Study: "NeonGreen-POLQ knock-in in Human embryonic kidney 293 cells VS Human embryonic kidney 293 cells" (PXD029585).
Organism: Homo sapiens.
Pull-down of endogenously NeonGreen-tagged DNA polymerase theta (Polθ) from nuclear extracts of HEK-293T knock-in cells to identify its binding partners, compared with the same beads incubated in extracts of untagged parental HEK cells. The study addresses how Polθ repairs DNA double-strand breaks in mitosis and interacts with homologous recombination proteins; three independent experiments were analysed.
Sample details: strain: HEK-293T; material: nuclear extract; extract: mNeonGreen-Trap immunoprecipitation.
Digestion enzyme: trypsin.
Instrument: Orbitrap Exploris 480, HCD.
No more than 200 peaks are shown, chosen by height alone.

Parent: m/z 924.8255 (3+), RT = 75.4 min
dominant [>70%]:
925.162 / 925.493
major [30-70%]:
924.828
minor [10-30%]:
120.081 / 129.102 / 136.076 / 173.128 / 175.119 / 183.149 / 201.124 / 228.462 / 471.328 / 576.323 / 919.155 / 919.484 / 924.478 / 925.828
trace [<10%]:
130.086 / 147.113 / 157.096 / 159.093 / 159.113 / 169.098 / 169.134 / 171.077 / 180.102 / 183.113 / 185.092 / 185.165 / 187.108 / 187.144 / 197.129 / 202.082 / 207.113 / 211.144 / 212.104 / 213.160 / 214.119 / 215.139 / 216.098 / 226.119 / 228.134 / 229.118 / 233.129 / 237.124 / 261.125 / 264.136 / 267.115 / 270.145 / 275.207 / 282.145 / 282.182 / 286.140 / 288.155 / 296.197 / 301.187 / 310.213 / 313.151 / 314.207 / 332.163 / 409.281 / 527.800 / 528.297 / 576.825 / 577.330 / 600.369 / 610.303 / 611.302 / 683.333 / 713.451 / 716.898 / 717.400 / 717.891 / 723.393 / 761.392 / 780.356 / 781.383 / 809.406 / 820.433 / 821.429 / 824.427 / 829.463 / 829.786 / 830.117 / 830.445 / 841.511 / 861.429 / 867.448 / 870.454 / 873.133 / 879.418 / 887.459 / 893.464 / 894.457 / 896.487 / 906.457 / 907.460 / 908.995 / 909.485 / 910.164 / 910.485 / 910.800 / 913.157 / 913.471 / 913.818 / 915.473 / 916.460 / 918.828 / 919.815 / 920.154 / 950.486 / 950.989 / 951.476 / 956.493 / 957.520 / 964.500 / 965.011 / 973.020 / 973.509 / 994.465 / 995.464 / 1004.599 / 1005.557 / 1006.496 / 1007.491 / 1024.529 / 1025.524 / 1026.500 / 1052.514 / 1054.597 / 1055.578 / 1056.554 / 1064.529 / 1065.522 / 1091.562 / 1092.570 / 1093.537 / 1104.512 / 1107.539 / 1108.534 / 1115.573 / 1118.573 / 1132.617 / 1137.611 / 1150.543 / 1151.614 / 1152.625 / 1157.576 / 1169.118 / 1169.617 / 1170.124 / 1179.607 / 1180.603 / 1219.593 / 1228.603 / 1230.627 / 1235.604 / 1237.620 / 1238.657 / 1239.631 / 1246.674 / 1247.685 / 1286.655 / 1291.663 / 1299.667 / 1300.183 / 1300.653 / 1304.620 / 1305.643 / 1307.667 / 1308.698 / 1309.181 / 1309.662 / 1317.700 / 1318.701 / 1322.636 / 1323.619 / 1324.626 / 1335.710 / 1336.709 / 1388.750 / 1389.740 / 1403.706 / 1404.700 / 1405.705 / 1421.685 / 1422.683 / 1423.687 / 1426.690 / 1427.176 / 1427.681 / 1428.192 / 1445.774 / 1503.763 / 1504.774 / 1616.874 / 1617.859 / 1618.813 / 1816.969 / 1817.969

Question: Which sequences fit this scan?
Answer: ISVNSNNVQSLLDAANQYQIEPVKK
Est. probability: 99%

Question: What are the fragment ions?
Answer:
mz,ion
136.076,imm Y
201.124,b(2)
129.102,y(1)-H2O
919.155,p-NH3+++
919.484,p-NH3+++ 13C
173.128,a(2)
471.328,y(4)
919.815,p-NH3+++ 13C2
314.207,int. SLL
147.113,y(1)
296.197,int. SLL-H2O
1503.763,y(13)
1246.674,y(10)
918.828,p-H2O+++
1504.774,y(13) 13C
1616.874,y(14)
1388.750,y(12)
183.113,b(2)-H2O
1247.685,y(10) 13C
282.182,b(3)-H2O
1317.700,y(11)
600.369,y(5)
964.500,y(17)-NH3++
713.451,y(6)
130.086,y(1)-NH3
920.154,p-NH3+++ 13C3
841.511,y(7)
1132.617,y(9)
275.207,y(2)
1318.701,y(11) 13C
1026.500,b(10)-NH3
908.995,y(16)++
1286.655,y(23)++
1816.969,y(16)
965.011,y(17)-NH3++ 13C
956.493,b(9)
1817.969,y(16) 13C
973.020,y(17)++
1228.603,y(22)-NH3++